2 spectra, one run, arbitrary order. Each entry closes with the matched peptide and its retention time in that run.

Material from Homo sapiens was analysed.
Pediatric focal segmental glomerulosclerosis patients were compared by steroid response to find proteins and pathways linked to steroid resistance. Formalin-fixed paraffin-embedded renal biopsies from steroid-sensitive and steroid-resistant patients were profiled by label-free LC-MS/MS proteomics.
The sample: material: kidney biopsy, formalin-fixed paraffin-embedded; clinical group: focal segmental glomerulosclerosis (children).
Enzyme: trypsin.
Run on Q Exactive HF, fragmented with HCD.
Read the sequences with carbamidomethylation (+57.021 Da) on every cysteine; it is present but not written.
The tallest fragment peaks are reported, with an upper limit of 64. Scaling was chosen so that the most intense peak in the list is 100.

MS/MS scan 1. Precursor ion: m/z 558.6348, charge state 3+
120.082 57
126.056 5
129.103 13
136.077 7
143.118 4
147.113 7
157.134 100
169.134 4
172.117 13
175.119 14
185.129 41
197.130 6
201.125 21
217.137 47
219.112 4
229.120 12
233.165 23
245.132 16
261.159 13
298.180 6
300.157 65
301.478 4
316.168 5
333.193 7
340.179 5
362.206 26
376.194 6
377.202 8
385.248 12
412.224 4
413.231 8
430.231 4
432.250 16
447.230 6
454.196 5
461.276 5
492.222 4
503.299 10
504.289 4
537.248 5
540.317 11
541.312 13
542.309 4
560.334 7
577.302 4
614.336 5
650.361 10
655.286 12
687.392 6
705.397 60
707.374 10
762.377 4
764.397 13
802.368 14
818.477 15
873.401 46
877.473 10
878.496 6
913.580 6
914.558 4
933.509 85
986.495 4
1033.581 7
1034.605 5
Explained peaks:
175.119 y1 +R
333.193 y3 +AS
432.250 y4 +V
503.299 y5 +A
650.361 y6 +F
764.397 y7 +N
877.473 y8 +L
1033.581 y9 +K(fo)
614.336 y11 2+ +GH
707.374 y13 2+ +DA
261.159 b2 +FL
447.230 b4 +DA
316.168 y3-NH3
577.302 b10-H2O 2+
233.165 a2
300.157 int LDA
120.082 Imm-F
Top candidate: FLDAGHK(fo)LNFAVASR
Estimated probability: 90%
RT (min): 40.9

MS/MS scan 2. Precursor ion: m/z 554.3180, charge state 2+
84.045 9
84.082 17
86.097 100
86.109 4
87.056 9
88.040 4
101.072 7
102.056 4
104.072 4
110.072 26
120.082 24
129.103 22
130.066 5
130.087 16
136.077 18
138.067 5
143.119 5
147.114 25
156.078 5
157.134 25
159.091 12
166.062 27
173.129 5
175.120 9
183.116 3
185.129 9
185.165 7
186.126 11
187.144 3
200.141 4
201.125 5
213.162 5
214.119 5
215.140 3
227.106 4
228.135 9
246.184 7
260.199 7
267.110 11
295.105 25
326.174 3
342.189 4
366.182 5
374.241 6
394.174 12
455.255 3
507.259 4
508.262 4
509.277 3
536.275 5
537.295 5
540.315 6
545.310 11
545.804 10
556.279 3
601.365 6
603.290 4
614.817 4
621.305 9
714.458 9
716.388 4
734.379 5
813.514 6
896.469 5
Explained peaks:
147.114 y1 +K
260.199 y2 +L
374.241 y3 +N
601.365 y5 +NI
714.458 y6 +I
813.514 y7 +V
166.062 b1 +(fo)-H
295.105 b2 +E
394.174 b3 +V
507.259 b4 +I
621.305 b5 +N
734.379 b6 +I
129.103 y1-H2O
130.087 y1-NH3
603.290 b5-H2O
716.388 b6-H2O
138.067 a1
267.110 a2
366.182 a3
545.310 prec-H2O 2+
545.804 prec-NH3 2+
185.165 int VI-CO
200.141 int IN-CO
213.162 int VI
228.135 int IN
84.045 Imm-E-H2O
84.082 Imm-K-NH3
86.097 Imm-L/I
87.056 Imm-N
102.056 Imm-E
110.072 Imm-H
Top candidate: (fo)-HEVININLK
Estimated probability: 90%
RT (min): 32.6